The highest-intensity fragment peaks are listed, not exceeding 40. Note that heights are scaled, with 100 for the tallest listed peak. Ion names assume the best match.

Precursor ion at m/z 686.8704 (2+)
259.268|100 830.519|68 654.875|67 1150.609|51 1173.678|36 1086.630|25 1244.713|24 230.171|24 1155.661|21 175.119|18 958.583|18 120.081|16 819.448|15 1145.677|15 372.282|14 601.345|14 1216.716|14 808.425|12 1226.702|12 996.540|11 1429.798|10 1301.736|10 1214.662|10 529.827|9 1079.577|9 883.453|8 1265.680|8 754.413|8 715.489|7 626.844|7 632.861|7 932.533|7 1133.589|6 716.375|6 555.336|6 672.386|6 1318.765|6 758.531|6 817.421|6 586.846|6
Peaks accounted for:
m/z 175.12: y1 +R
m/z 754.41: y6
m/z 883.45: b5
m/z 996.54: b6 +I
m/z 555.34: b3-CH4SO
m/z 819.45: b5-CH4SO
m/z 932.53: b6-CH4SO
m/z 1079.58: b7-H2O
m/z 654.88: prec-CH4SO^2+
m/z 230.17: whole tag
Sequences that fit: {"[TMT6plex]-M[Oxidation]IETYITTR": "90%"}
Modifications: a TMT 6/10/11-plex tag on the N-terminus and oxidation on M1 | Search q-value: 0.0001 | Taxon: Bacillus subtilis | Precursor neutral mass: 1371.726 Da

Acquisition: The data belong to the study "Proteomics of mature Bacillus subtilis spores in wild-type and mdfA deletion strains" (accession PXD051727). Taxonomy: Bacillus subtilis PY79. Conditions of this sample: strain: PY79; material: mature spores; extract: high pH reversed-phase peptide fraction; fraction: 3. Digestion protease: trypsin. Instrument = Orbitrap Fusion.